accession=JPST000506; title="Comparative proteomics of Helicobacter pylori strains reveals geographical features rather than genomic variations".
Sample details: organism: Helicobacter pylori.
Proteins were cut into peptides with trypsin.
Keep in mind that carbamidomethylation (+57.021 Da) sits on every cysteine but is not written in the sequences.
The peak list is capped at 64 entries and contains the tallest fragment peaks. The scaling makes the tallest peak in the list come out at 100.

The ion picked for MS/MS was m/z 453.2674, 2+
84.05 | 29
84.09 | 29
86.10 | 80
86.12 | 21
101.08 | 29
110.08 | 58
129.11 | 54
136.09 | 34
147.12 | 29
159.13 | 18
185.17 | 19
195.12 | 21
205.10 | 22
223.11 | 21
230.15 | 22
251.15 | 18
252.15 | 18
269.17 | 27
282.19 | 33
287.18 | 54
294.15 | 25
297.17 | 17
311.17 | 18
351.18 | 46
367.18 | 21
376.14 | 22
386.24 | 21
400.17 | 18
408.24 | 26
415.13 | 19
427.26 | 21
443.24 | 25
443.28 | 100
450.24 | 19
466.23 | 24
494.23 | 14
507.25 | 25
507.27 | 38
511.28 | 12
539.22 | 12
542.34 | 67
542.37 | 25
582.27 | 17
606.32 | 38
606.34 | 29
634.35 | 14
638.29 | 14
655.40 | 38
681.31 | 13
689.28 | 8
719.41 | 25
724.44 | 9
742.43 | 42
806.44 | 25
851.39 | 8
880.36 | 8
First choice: VSIVGVGM(ox)K (probable)
Calculated monoisotopic mass: 904.5052 Da; Precursor error: +16.6 ppm; Matched intensity: 12%; Cleavages seen: 5 of 8; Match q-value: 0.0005; Protein match: Aspartokinase (lysC, O25827); Protein positions: 343-351; Organism: Helicobacter pylori; Precursor neutral mass: 904.520 Da; Order not shown by the fragments: V4-G5, V6-G7, M8-K9
Annotation: 294.15 = y2 +M(ox)K; 450.24 = y4 +VG; 606.32 = y6 +VG; 719.41 = y7 +I; 806.44 = y8 +S; 386.24 = y4-CH4SO; 282.19 = b3-H2O